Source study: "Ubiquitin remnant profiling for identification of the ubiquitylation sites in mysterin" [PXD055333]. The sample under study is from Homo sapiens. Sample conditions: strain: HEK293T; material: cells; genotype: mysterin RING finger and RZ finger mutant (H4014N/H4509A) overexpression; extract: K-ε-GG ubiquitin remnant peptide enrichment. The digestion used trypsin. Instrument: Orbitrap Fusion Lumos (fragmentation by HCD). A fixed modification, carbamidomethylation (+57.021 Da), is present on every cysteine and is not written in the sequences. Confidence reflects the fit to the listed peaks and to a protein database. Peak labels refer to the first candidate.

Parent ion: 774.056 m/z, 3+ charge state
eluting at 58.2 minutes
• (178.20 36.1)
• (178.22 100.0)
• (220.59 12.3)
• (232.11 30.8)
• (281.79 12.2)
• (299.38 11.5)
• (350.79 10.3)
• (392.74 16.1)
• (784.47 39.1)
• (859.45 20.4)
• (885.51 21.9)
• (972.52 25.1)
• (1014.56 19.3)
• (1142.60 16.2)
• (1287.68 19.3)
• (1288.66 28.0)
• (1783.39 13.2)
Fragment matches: 784.47: y_7 | 885.51: y_8 | 1014.56: y_9 | 1142.60: y_10 | 392.74: y_7++
Putative IDs: {"NK[+114.0429]DGTSAYQVQETPVSQVVR": "60%"}